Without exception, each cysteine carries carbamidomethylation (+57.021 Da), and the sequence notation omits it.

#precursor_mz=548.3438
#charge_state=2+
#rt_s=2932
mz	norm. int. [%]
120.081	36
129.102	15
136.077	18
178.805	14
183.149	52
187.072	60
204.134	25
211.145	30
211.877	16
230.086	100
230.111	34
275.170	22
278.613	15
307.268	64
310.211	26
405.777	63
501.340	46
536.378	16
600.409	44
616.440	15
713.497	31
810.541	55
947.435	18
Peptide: EGVPLVILAGK (very strong)
Calculated mass: 1094.6699 Da
Backbone bonds with an ion: 7 of 10
Neutral mass: 1094.673 Da
Order not shown by the fragments: E1-G2, G10-K11
Annotated peaks: 204.13 -> y2 | 275.17 -> y3 | 501.34 -> y5 | 600.41 -> y6 | 713.50 -> y7 | 810.54 -> y8 | 405.78 -> y8^2 | 187.07 -> b2 | 129.10 -> y1-H2O | 183.15 -> int(PL-CO) | 211.15 -> int(PL) | 310.21 -> int(VPL) | 536.38 -> int(PLVIL)

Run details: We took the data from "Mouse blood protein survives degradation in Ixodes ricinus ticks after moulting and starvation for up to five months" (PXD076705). The sample comes from Ixodes ricinus. The sample: material: whole tick protein extract (pooled ticks). Digestion: trypsin. How were the spectra acquired? On Q Exactive HF, using HCD.